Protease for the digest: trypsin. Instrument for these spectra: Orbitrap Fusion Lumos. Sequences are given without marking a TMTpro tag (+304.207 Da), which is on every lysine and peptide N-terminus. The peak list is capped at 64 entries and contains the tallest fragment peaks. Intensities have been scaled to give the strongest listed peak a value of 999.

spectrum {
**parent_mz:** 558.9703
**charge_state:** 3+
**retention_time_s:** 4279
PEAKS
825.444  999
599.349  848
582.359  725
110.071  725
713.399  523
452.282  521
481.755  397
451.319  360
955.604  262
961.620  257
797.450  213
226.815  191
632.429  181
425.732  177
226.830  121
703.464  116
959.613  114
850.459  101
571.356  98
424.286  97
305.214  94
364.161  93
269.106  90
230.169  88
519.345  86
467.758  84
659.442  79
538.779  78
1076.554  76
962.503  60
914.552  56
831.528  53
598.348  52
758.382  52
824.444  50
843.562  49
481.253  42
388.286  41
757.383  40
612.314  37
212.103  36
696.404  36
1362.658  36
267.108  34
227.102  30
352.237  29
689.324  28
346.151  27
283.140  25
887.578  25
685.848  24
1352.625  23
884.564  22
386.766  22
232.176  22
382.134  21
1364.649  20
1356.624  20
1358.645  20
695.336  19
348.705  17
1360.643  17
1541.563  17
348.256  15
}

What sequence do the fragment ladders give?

The precursor appears at m/z 558.9703 with charge 3+; its neutral mass is 1673.889 Da.

The y ladder begins at 19.018 (water plus a proton) and is read from the C-terminus:
y1 451.319: +432.301 = K(+304.21)
y2 582.359: +131.040 = M
y3 713.399: +131.040 = M
y4 850.459: +137.060 = H
y6 1076.554: +226.095 = a gap, perhaps E + P
The last y ion falls 598.34 short of MH+, which corresponds to perhaps F + F, after taking off the terminal +304.21

Take a proton (1.007) as the start and read the b series from the N-terminus:
b1 452.282: +451.275 = F with the terminal +304.21
b2 599.349: +147.067 = F
b3 696.404: +97.055 = P
b4 825.444: +129.040 = E
b5 962.503: +137.059 = H
Delta (MH+ - H2O - last b): 694.38 = a stretch that the mass alone does not identify

The sequence assigned to this spectrum is FFPEHMMK, and its computed mass is 1673.892 Da.

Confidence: secure
Peak identities: 451.319 [y1], 582.359 [y2], 713.399 [y3], 850.459 [y4], 425.732 [y4²⁺], 1076.554 [y6], 538.779 [y6²⁺], 612.314 [y7²⁺], 452.282 [b1], 599.349 [b2], 696.404 [b3], 825.444 [b4], 962.503 [b5], 481.755 [b5²⁺], 481.253 [y5-H2O²⁺], 424.286 [a1], 571.356 [a2], 797.450 [a4], 227.102 [int PE], 267.108 [int EH], 269.106 [int HM], 346.151 [int PEH-H2O], 364.161 [int PEH], 110.071 [immonium H], 305.214 [intact tag]